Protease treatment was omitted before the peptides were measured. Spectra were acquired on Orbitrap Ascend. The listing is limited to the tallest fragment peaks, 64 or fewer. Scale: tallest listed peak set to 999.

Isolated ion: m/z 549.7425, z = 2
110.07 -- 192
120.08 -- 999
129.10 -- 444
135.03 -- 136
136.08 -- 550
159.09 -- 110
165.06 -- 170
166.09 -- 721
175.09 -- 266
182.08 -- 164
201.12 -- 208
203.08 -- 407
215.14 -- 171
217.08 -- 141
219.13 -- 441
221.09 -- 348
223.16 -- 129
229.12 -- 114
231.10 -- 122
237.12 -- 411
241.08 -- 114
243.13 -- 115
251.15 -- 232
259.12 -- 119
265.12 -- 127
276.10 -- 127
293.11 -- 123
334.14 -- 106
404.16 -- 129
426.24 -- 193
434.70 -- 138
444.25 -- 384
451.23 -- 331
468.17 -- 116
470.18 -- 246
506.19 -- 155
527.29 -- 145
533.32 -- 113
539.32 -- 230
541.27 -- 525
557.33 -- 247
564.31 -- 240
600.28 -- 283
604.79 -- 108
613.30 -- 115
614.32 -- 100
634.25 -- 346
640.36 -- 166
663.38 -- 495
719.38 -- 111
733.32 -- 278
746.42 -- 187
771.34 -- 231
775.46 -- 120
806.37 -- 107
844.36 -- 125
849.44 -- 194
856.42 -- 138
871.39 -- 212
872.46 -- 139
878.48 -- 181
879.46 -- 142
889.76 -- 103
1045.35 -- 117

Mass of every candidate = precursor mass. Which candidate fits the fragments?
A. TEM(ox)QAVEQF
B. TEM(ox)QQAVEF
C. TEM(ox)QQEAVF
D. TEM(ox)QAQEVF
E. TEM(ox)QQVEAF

TEM(ox)QQVEAF (E). The b and y ions that match come to 3 for A, 4 for B, 4 for C, 3 for D and 6 for E.

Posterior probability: 0.99
Peak annotations: F immonium = 120.08 | y1 = 166.09 | b2 = 231.10 | y2 = 237.12 | int M(ox)QQ = 404.16 | b4 = 506.19 | b5 = 634.25 | b6 = 733.32 | b7-H2O = 844.36